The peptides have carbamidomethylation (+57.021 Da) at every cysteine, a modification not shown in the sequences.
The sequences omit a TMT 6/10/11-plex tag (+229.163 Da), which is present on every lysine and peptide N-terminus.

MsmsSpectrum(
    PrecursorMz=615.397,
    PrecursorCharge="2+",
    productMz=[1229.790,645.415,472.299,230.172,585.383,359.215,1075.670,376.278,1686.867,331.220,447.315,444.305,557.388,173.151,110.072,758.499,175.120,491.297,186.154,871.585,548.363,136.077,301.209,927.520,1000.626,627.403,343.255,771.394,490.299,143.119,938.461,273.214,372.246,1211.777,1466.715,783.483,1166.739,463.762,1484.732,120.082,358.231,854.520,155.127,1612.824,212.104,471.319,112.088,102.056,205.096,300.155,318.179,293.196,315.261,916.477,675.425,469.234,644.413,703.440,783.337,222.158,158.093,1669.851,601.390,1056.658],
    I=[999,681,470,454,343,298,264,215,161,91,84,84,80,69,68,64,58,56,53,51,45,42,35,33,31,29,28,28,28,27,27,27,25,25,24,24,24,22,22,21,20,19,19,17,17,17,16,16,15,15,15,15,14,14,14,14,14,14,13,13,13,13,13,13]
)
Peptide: ELIPTAK
Probability: 0.99
Monoisotopic mass: 1228.7797 Da; Cleavages seen: 6 of 6; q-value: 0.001; Species: Cupriavidus necator; Precursor neutral mass: 1228.779 Da; Order not shown by the fragments: none
Ions assigned:
y1 376.28
y2 447.32
y3 548.36
y4 645.42
y5 758.50
y6 871.59
b1 359.22
b2 472.30
b3 585.38
b5 783.48
b6 854.52
y4-18 627.40
a1 331.22
a2 444.31
a3 557.39
parent 1229.79
imm E 102.06
cleaved tag 230.17

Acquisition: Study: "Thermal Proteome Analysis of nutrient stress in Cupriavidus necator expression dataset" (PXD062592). Sample source (organism): Cupriavidus necator H16. Recorded for this sample: strain: H16; material: cells. The sample was digested using trypsin. Spectra were acquired on Q Exactive. Charge deconvolution was applied to those fragments whose charge was readable.